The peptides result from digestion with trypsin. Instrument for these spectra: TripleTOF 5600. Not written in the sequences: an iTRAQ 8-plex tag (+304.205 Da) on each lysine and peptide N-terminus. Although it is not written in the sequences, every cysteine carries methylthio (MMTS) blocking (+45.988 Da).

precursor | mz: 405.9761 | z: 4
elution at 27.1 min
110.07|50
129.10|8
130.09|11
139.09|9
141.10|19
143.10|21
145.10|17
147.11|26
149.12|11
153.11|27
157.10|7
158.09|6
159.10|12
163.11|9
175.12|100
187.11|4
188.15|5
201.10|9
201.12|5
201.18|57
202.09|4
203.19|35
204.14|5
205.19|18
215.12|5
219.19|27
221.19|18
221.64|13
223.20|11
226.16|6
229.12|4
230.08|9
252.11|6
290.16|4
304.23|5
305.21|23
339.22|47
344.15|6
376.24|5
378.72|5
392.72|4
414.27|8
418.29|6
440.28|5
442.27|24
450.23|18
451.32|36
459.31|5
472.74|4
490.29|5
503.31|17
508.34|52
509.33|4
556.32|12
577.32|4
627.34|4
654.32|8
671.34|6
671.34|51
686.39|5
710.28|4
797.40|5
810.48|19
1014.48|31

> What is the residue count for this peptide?
9 residues.

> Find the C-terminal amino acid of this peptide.
K = lysine.

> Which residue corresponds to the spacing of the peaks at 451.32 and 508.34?
Here the gap is 57.02, a match for glycine (G) with its residue mass of 57.02.

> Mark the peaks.
mz,ion
110.07,immonium H
221.64,b1^2+
226.16,y1^2+
305.21,cleaved tag
344.15,int. DLD
392.72,b4^2+
414.27,a1
442.27,b1
450.23,b5^2+
451.32,y1
508.34,y2
556.32,b2
654.32,b3-17
671.34,b3
1014.48,b6

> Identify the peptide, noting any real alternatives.
- HNDLDDVGK (confidence 0.99)

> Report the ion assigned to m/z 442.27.
Assignment for m/z 442.27: b1, i.e. the first residue (H), charge 1+.

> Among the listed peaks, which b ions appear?
b1, b2, b3, b4, b5 and b6.